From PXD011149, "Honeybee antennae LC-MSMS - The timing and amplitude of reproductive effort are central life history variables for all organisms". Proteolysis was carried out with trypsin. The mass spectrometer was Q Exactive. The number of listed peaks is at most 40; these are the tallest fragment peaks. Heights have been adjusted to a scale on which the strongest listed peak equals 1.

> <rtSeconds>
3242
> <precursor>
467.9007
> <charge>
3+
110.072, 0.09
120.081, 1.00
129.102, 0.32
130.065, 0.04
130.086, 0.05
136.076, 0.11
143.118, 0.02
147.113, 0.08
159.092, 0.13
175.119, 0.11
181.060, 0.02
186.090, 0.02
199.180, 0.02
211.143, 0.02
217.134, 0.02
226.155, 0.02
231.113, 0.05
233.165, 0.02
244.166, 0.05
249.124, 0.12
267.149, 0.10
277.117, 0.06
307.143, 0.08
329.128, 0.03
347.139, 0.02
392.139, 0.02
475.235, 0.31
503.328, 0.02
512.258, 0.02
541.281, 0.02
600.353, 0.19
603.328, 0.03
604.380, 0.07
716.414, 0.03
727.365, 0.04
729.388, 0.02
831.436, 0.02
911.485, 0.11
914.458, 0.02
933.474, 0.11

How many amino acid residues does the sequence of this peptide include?
11 residues.

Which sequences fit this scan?
FFEFDLKPAC(+57.02)K
Estimated confidence: high
Runners-up: none in contention

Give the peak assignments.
{"120.081": "immonium F", "129.102": "y1-H2O", "475.235": "y4", "249.124": "int(FE-CO)", "267.149": "a2", "307.143": "y2", "147.113": "y1", "277.117": "int(FE)", "130.086": "y1-NH3", "716.414": "y6", "329.128": "int(PAC(+57.02))", "603.328": "y5", "831.436": "y7", "226.155": "int(KP)"}

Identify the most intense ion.
The annotation at m/z 120.081 is immonium F, which stands for the immonium ion of phenylalanine.